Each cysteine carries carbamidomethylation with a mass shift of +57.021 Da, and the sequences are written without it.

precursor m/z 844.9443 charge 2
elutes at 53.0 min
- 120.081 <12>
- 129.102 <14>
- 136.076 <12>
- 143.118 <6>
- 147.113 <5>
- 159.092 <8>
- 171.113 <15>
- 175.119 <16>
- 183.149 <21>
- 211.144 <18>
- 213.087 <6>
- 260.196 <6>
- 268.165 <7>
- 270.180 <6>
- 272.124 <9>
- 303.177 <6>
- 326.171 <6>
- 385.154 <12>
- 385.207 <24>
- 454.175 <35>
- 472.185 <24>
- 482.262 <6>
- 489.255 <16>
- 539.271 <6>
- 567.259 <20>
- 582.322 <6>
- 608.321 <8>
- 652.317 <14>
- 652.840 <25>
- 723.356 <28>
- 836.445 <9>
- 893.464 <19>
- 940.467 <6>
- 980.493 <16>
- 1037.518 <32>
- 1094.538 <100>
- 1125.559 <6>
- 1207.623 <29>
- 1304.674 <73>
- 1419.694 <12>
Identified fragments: 1094.538 y10, 1304.674 y12, 1037.518 y9, 1207.623 y11, 723.356 y5, 652.840 y12(2+), 385.207 b4, 183.149 internal PL-CO, 893.464 y7, 211.144 internal PL, 980.493 y8, 175.119 y1, 489.255 y3, 171.113 b2, 652.317 y4, 136.076 immonium Y, 1419.694 y13, 272.124 internal GVD, 836.445 y6, 159.092 immonium W, 268.165 internal PLG, 143.118 a2, 270.180 b3, 303.177 y2, 213.087 internal DP, 326.171 internal DPL, 482.262 b5
Call: LGVDPLGGSGIAYWQR
Confidence in the match: 99%
PTMs: none
Theoretical neutral mass: 1687.8682 Da
Matched intensity: 77%
Precursor neutral mass: 1687.874 Da
Residues whose order the peaks leave open: L1-G2

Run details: The proteins had been digested by trypsin. Data were collected with HCD fragmentation on Q Exactive HF.